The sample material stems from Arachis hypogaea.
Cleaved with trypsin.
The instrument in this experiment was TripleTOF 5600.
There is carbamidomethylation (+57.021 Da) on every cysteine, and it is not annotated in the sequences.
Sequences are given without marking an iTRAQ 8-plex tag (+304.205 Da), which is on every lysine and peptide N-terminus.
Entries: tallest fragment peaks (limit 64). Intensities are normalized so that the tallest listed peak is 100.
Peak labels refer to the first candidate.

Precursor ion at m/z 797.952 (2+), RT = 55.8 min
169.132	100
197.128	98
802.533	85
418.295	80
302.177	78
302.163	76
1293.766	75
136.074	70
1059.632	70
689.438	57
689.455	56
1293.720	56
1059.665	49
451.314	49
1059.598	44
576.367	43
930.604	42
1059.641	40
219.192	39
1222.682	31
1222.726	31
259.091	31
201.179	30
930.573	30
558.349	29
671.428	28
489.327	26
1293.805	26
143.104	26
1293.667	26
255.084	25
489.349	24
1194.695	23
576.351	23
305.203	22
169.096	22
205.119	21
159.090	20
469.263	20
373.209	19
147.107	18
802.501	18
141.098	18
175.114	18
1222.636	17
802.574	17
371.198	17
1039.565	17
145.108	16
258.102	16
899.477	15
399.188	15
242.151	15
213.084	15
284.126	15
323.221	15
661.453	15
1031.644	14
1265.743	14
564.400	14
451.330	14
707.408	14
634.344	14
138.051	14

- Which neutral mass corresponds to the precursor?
  1593.889 Da, calculated as (m/z − 1.00728) × 2.

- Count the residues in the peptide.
  Its length is 12 residues.

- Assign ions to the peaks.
  205.119 = y2; 302.177 = y3; 373.209 = y4; 418.295 = b1; 489.327 = b2; 576.367 = b3; 689.455 = b4; 802.533 = b5; 930.604 = b6; 1059.632 = b7; 1222.682 = b8; 1293.720 = b9; 558.349 = b3-H2O; 671.428 = b4-H2O; 661.453 = a4; 1031.644 = a7; 1265.743 = a9; 136.074 = imm Y

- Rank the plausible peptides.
  - LASIIQEYAPVS	99%

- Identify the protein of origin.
  RanBD1 domain-containing protein (Ahy_Scaffold1g106630, A0A444WQY3), residues 390 to 401.